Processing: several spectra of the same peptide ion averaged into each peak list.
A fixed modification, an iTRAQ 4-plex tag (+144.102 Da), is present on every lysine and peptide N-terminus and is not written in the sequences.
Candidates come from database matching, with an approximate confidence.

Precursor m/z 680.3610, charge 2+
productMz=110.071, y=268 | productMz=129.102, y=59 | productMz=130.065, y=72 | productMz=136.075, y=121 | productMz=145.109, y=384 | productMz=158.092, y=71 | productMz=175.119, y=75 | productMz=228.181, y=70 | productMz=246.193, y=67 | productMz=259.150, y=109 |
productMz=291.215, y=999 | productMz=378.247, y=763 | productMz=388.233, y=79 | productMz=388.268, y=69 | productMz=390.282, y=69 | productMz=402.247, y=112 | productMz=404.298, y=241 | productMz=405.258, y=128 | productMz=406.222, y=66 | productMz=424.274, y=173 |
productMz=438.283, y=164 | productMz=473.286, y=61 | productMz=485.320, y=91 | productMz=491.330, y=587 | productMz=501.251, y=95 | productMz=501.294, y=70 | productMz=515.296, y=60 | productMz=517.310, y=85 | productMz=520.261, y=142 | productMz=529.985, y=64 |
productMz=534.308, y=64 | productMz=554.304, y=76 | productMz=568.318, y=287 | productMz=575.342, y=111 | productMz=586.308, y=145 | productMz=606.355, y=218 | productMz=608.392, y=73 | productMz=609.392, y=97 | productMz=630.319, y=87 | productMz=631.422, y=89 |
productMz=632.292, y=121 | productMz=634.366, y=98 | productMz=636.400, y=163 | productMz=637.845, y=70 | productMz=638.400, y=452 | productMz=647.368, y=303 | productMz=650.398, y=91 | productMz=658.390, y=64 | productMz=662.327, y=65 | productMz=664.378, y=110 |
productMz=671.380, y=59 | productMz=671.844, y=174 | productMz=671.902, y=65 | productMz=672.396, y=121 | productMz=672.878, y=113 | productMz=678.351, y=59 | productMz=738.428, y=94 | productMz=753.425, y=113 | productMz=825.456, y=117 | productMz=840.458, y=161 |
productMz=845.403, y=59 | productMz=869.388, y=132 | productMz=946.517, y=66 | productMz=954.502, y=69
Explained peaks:
ion	m/z
y1 +K	291.215
y2 +S	378.247
y3 +I	491.330
y4 +D	606.355
y5 +F	753.425
y6 +S	840.458
y7 +N	954.502
b1 +N	259.150
b2 +F	406.222
b3 +N	520.261
b6 +SFD	869.388
prec-NH3++	671.844
whole tag	145.109
Peptide: NFNSFDISK
Conf.: 99%
PTMs: only the fixed ones
Molecular formula: C56[13C]6H94N14[15N]2O18
Calculated monoisotopic mass: 1358.7074 Da
Intensity explained: 41%
Bonds covered: 8 of 8

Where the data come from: Sample organism: Plasmodium falciparum. Fragmentation method: HCD.